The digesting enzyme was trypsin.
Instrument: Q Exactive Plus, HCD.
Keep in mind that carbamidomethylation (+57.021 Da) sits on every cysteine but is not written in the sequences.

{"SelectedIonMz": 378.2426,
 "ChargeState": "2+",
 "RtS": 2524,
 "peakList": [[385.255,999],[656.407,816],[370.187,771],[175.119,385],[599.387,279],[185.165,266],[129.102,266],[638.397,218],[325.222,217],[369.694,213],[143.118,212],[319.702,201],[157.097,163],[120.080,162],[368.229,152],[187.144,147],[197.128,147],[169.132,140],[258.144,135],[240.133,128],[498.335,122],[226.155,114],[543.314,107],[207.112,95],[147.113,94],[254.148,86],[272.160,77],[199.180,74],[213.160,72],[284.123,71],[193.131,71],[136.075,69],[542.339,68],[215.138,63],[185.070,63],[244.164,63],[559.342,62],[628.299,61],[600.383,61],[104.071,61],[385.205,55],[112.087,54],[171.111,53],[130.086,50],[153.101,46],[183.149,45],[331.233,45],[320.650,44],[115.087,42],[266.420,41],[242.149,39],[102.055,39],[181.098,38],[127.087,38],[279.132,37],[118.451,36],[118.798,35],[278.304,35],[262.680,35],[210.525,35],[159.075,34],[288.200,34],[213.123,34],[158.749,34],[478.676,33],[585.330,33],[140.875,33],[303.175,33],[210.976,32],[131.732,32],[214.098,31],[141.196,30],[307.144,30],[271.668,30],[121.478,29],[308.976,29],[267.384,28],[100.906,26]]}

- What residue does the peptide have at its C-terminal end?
  Arginine, i.e. R.

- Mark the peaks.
  175.119 = y1, 288.200 = y2, 385.255 = y3, 498.335 = y4, 599.387 = y5, 656.407 = y6, 157.097 = b2, 258.144 = b3, 368.229 = y3-NH3, 638.397 = y6-H2O, 319.702 = y6-H2O^2, 240.133 = b3-H2O, 129.102 = a2, 159.075 = GT internal, 187.144 = TI-CO internal, 197.128 = TI-H2O internal, 215.138 = TI internal, 254.148 = GTI-H2O internal, 272.160 = GTI internal, 112.087 = imm. R-NH3

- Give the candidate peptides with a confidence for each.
  VGTIPLR
Assignment confidence: secure, 99%

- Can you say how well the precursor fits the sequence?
  The error is +0.7 ppm relative to the theoretical m/z of 378.2423.